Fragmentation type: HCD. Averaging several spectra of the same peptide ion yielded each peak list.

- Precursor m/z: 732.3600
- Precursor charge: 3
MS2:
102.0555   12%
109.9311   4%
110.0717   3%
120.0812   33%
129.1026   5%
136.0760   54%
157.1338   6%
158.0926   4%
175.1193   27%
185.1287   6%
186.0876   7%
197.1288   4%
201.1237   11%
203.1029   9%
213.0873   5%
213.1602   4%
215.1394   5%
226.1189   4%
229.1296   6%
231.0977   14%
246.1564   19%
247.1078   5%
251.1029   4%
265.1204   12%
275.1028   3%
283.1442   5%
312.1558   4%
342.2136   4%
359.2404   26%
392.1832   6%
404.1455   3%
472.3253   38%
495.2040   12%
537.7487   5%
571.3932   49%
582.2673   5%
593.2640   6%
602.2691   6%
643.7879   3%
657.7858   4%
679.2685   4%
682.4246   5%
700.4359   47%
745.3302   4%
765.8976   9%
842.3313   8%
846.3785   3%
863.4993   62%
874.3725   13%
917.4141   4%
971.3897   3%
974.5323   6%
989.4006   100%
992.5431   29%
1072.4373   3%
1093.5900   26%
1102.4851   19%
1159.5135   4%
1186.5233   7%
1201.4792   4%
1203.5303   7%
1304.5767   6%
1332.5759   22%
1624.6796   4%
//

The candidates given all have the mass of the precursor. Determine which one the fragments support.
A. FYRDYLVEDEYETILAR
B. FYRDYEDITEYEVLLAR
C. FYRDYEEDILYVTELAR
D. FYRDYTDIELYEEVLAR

Select B (FYRDYEDITEYEVLLAR).

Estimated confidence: 99%
Marked peaks: 175.1193 (y1), 246.1564 (y2), 359.2404 (y3), 472.3253 (y4), 571.3932 (y5), 700.4359 (y6), 863.4993 (y7), 992.5431 (y8), 1093.5900 (y9), 582.2673 (b4), 745.3302 (b5), 874.3725 (b6), 989.4006 (b7), 495.2040 (b7^2+), 1102.4851 (b8), 1203.5303 (b9), 602.2691 (b9^2+), 1332.5759 (b10), 1624.6796 (b12), 158.0926 (y1-NH3), 229.1296 (y2-NH3), 342.2136 (y3-NH3), 682.4246 (y6-H2O), 974.5323 (y8-H2O), 971.3897 (b7-H2O), 593.2640 (b9-H2O^2+), 657.7858 (b10-H2O^2+), 283.1442 (a2), 846.3785 (a6), 1304.5767 (a10), 157.1338 (int LA-CO), 185.1287 (int LA), 197.1288 (int IT-H2O), 203.1029 (int TE-CO), 213.0873 (int TE-H2O), 213.1602 (int VL), 215.1394 (int IT), 231.0977 (int TE), 392.1832 (int YEV), 102.0555 (imm E), 120.0812 (imm F), 136.0760 (imm Y)